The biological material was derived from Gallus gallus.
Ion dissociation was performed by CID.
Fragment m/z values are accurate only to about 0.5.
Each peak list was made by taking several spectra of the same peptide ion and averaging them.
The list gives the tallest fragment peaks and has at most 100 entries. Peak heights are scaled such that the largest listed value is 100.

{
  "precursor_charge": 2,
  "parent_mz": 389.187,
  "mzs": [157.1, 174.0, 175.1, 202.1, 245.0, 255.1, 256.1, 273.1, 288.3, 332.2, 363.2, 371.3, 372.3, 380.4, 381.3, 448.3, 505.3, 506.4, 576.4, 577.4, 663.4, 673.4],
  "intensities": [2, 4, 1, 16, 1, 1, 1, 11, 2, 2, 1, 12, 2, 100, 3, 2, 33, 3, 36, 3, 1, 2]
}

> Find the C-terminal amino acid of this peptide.
Arginine (R).

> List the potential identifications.
NSAGC(cam)LR (confident)

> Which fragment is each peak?
y2 +LR = 288.3, y3 +C(cam) = 448.3, y4 +G = 505.3, y5 +A = 576.4, y6 2+ +S = 332.2, b2 +NS = 202.1, b3 +A = 273.1, y1-H2O = 157.1, b3-NH3 = 256.1, a2 = 174.0, precursor-H2O 2+ = 380.4, y4 13C = 506.4, y5 13C = 577.4

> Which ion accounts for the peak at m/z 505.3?
That peak, m/z 505.3, is y4: the last 4 residues (GCLR), charge 1+.

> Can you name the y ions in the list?
y2, y3, y4, y5 and y6.

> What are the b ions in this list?
b2 and b3.

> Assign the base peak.
The identity of the m/z 380.4 peak is precursor-H2O 2+: the whole peptide after loss of water.